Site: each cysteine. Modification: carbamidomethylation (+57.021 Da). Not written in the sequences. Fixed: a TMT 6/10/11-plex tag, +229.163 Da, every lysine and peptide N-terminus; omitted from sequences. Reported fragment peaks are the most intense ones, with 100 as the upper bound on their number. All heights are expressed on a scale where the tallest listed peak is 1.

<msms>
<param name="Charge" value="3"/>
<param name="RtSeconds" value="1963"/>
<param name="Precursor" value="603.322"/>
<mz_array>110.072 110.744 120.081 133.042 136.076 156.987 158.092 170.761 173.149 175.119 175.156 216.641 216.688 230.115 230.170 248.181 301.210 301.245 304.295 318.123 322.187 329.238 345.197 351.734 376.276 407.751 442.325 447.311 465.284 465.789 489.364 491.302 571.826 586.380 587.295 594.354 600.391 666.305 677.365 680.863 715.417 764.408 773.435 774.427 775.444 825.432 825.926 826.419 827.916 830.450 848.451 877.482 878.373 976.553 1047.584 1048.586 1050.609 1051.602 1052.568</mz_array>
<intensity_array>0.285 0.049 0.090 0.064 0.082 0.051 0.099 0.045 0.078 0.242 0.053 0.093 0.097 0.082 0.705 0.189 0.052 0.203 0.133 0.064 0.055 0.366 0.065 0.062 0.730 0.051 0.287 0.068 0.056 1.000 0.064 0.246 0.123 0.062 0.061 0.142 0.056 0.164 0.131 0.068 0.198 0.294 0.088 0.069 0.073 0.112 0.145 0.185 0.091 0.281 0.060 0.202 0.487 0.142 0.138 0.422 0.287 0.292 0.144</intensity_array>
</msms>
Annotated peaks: y1 at 175.119 | y5 at 666.305 | b1 at 345.197 | b2++ at 351.734 | b4++ at 465.789 | b6++ at 571.826 | b8++ at 680.863 | y1-NH3 at 158.092 | y2-NH3 at 318.123 | internal KLD at 586.380 | Imm-C(cam) at 133.042 | whole tag at 230.170
Top candidate: DKLDPDMSLCR
Assignment confidence: 0.98
Other possibilities: none found
PTMs: only the fixed ones
Chemical formula: C70[13C]8H132N18[15N]2O24S2
Theoretical neutral mass: 1806.9374 Da
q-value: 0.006
Neutral mass: 1806.944 Da
Residues the ladder does not order: L3-D4, P5-D6, M7-S8, L9-C10

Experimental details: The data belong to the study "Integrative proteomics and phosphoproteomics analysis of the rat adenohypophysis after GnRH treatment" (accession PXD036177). Sample source (organism): Rattus norvegicus. The enzyme used for digestion was trypsin. MS/MS on Q Exactive HF, fragmentation by HCD.